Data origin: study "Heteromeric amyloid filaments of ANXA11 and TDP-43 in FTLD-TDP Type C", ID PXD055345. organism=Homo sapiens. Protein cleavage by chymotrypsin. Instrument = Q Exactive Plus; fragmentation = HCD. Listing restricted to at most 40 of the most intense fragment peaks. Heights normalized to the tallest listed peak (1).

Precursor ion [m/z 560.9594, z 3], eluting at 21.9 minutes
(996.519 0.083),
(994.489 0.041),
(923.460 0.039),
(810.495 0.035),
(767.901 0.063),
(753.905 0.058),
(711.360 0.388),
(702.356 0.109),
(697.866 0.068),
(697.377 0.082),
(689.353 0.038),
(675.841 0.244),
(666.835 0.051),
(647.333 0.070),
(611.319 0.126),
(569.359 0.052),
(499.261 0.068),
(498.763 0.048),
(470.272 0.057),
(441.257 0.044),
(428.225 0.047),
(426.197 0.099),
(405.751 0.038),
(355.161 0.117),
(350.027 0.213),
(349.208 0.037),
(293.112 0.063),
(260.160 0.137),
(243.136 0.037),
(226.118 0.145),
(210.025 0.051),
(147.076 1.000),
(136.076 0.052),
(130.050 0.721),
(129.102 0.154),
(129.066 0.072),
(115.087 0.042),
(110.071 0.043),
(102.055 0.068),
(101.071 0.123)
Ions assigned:
y_1 +Q: 147.076
y_2 +I: 260.160
b_2 +GA: 129.066
b_6: 428.225
b_7 +A: 499.261
b_13: 996.519
b_13 2+: 498.763
b_15 2+ +PQ: 611.319
b_16 2+ +E: 675.841
b_17 2+ +A: 711.360
b_18 2+ +I: 767.901
y_1-NH3: 130.050
y_2-NH3: 243.136
b_16-H2O 2+: 666.835
b_17-H2O 2+: 702.356
a_2: 101.071
int. PQ: 226.118
int. PQE: 355.161
int. PQEA: 426.197
imm. E: 102.055
First choice: GAGGGKAGKGGPTPQEAIQ
Confidence: fairly confident, 90%
Modifications: none | Chemical formula: C70H117N23O25 | Matched intensity: 75% | Bonds covered: 8 of 18 | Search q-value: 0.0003 | From protein: Charged multivesicular body protein 4b (CHMP4B, Q9H444) | Protein's organism: Homo sapiens